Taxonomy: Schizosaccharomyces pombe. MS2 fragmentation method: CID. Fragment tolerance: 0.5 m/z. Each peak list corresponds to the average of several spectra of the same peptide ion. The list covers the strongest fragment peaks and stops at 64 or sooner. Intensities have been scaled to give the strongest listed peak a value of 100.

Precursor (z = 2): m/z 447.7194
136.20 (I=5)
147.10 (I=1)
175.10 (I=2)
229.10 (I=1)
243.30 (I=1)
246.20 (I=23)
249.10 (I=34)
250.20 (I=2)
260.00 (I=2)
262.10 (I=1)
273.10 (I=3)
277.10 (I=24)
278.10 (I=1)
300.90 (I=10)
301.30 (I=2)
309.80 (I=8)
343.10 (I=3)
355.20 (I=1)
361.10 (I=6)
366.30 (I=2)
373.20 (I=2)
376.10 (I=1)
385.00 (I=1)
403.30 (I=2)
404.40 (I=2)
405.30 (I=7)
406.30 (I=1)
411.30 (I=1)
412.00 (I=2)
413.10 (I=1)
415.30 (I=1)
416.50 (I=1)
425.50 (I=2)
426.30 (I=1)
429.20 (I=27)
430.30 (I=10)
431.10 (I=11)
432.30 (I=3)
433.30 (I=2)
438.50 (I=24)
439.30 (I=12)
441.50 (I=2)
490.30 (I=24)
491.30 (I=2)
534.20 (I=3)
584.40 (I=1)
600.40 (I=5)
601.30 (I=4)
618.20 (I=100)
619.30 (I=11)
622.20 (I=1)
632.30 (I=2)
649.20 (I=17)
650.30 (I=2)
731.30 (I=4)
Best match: YLQEDAR
Est. probability: 99%
Competing matches: nothing close
Modified residues: none
Elemental formula: C38H59N11O14
Share of listed intensity explained: 71%
Backbone bonds with an ion: 6 of 6
Source protein: Probable UTP--glucose-1-phosphate uridylyltransferase (fyu1, P78811)
Stretches of unproven order: none
Peaks accounted for: 175.10 y1 | 246.20 y2 | 249.10 a2 | 277.10 b2 | 309.80 y5^2 | 343.10 y3-H2O | 361.10 y3 | 366.30 y6^2 | 405.30 b3 | 406.30 b3+i | 438.50 parent-H2O^2 | 490.30 y4 | 491.30 y4+i | 534.20 b4 | 618.20 y5 | 619.30 y5+i | 632.30 b5-NH3 | 649.20 b5 | 650.30 b5+i | 731.30 y6